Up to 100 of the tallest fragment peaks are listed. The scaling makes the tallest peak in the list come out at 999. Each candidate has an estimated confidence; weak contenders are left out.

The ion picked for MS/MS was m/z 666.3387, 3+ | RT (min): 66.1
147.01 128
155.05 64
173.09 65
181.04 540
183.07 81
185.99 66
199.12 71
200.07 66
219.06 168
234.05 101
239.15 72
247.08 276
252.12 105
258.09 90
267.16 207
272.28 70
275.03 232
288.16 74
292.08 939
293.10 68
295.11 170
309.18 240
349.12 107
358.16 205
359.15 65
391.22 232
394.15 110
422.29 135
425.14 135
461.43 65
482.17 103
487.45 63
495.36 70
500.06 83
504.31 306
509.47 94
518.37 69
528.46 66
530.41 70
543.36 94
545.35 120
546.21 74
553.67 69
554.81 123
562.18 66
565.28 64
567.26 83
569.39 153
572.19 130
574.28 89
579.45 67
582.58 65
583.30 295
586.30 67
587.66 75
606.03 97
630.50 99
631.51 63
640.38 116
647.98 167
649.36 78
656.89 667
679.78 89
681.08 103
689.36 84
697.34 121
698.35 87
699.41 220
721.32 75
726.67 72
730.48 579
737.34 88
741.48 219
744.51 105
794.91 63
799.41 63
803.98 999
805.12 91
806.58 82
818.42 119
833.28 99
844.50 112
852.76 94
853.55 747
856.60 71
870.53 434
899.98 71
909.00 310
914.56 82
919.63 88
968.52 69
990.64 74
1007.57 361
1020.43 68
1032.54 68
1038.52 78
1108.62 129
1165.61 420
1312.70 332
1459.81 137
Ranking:
1. YQVFFFGTHETAFLGPK(+8), high, 99%
Calculated monoisotopic mass: 1995.9974 Da
Bond coverage: 14 of 16
Organism: Homo sapiens
Measured neutral mass: 1995.994 Da
Interpreted peaks:
  252.12 y2
  309.18 y3
  422.29 y4
  569.39 y5
  640.38 y6
  741.48 y7
  870.53 y8
  1007.57 y9
  504.31 y9^2
  1108.62 y10
  554.81 y10^2
  1165.61 y11
  583.30 y11^2
  1312.70 y12
  656.89 y12^2
  1459.81 y13
  730.48 y13^2
  803.98 y14^2
  853.55 y15^2
  292.08 b2
  391.22 b3
  679.78 b11^2
  495.36 y9-H2O^2
  647.98 y12-H2O^2
  794.91 y14-H2O^2
  275.03 b2-NH3

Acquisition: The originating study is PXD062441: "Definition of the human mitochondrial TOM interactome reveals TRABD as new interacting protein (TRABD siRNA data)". Sampled organism(s): Homo sapiens. The study maps the human mitochondrial TOM complex interactome and identifies TRABD as a new interactor. In this dataset, HEK293 cells were treated with TRABD siRNA or non-targeting siRNA, SILAC labelled, and lysates were mixed to measure the effect of TRABD knockdown on the cellular proteome, in four biological replicates with a label switch. Experimental condition: strain: HEK293 Flp-In T-REx; material: whole cell lysate; medium: SILAC DMEM high glucose with 10% dialyzed FBS; time: 72 h after siRNA transfection; silac mix: TRABD siRNA versus non-targeting siRNA. The proteins had been digested by trypsin. Instrument = Orbitrap Ascend; fragmentation = HCD. Fragment masses are of low resolution, good to about 0.5 m/z.